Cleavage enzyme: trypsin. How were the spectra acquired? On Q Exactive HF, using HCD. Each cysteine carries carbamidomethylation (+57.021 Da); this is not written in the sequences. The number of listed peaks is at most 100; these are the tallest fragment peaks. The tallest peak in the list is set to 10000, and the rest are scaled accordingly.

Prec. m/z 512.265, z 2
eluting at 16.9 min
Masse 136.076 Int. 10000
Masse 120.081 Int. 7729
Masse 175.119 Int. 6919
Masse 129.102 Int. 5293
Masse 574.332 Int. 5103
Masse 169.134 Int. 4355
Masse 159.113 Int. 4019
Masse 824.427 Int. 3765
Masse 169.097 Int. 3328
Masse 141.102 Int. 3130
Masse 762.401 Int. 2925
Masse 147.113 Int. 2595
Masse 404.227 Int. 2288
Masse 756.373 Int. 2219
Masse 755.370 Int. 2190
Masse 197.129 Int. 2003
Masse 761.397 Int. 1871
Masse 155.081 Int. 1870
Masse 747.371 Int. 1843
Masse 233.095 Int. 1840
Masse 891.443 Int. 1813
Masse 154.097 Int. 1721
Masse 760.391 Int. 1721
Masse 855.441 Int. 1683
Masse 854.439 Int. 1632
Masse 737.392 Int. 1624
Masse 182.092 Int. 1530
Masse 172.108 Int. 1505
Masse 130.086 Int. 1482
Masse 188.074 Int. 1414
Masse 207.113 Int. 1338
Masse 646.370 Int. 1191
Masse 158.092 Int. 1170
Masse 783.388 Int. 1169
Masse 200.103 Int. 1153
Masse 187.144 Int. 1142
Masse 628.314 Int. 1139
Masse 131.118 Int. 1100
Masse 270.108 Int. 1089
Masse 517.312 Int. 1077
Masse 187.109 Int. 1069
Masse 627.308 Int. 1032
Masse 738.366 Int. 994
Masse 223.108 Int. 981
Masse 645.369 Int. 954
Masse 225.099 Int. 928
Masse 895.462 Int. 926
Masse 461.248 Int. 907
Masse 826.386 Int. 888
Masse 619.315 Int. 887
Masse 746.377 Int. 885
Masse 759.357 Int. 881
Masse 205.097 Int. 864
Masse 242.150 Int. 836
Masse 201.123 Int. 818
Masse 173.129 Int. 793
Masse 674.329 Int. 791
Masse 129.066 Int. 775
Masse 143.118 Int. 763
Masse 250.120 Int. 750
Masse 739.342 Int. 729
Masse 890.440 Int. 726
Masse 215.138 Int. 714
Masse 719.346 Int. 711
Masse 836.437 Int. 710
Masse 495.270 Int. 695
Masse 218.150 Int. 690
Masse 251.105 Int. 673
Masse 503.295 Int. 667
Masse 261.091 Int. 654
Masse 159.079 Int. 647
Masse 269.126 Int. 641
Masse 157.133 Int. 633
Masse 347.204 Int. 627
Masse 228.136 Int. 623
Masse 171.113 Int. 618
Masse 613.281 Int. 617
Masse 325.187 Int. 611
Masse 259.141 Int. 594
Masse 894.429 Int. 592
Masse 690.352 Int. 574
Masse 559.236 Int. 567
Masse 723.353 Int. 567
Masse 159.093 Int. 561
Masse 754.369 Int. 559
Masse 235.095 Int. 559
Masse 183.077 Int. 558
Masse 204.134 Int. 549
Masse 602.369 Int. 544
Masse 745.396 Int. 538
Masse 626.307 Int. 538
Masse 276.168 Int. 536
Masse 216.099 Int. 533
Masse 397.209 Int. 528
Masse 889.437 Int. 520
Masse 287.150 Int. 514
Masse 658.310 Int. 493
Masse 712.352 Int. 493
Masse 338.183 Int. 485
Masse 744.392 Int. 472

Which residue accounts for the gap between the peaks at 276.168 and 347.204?
Observed difference: 71.036. Matching residue: alanine (A). Residue mass: 71.037.

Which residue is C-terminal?
Arginine (R).

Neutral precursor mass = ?
From (m/z − 1.00728) × 2 we get 1022.515 Da.

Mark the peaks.
Y immonium at 136.076, y1-NH3 at 158.092, a2 at 172.108, y1 at 175.119, b2-H2O at 182.092, b2-NH3 at 183.077, b2 at 200.103, int. GLG at 228.136, int. LGA at 242.150, a3 at 259.141, b3-H2O at 269.126, b3-NH3 at 270.108, y2 at 276.168, y3 at 347.204, y4 at 404.227, y5 at 517.312, y6 at 574.332, y7 at 737.392, y8 at 824.427, y9 at 895.462

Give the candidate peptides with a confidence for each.
1) QASYGLGATR [almost certain, 99%]

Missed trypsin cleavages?
Count: 0.

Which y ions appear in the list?
y1, y2, y3, y4, y5, y6, y7, y8 and y9.

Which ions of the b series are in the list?
b2.